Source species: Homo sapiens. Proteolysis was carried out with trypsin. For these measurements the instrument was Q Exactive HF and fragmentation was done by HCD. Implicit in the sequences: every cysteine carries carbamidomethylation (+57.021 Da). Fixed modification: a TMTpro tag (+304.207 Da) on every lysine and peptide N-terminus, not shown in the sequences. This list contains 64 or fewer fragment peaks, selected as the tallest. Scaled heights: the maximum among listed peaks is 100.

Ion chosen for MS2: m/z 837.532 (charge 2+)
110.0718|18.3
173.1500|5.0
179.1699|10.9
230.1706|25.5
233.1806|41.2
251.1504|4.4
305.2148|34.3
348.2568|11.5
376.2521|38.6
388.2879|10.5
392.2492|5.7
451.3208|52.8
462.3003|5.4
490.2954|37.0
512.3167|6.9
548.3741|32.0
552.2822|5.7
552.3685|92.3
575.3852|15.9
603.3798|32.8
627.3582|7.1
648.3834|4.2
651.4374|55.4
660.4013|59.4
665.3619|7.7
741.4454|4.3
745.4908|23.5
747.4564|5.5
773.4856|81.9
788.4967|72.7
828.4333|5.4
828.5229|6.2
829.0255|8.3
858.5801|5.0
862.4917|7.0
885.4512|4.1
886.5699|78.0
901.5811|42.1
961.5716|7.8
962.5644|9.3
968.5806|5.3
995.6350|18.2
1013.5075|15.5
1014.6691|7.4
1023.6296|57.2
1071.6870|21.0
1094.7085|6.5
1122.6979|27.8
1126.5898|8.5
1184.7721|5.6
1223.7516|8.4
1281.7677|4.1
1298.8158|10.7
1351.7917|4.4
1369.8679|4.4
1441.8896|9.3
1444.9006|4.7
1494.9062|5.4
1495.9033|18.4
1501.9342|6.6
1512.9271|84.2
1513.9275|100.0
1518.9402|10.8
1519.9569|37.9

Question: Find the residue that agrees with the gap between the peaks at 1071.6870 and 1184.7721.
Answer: Delta = 113.0851; match: leucine or isoleucine (L/I) (residue mass 113.0841).

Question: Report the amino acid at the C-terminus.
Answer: Lysine, K.

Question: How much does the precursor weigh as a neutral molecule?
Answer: In daltons, 1673.049, from (m/z − 1.00728) × 2.

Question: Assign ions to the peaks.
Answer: 451.32 y1 +K, 552.37 y2 +T, 651.44 y3 +V, 788.50 y4 +H, 901.58 y5 +L, 1014.67 y6 +I, 1071.69 y7 +G, 1184.77 y8 +L, 1298.82 y9 +N, 376.25 b1 +A, 490.30 b2 +N, 603.38 b3 +L, 660.40 b4 +G, 773.49 b5 +I, 886.57 b6 +L, 1023.63 b7 +H, 512.32 b7++, 1122.70 b8 +V, 1223.75 b9 +T, 348.26 a1, 462.30 a2, 575.39 a3, 745.49 a5, 858.58 a6, 995.64 a7, 1094.71 a8, 828.52 precursor-H2O++, 829.03 precursor-NH3++, 251.15 internal LH, 110.07 imm H, 305.21 intact tag

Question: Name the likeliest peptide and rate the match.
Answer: ANLGILHVTK, 0.99

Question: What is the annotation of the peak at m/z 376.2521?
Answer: At m/z 376.2521: b1, corresponding to the first residue (A), charge 1+.

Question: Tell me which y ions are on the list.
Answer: y1, y2, y3, y4, y5, y6, y7, y8 and y9.

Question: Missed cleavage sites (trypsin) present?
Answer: No.

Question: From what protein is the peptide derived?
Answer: Nuclear factor NF-kappa-B p105 subunit (NFKB1, P19838), residues 137 to 146.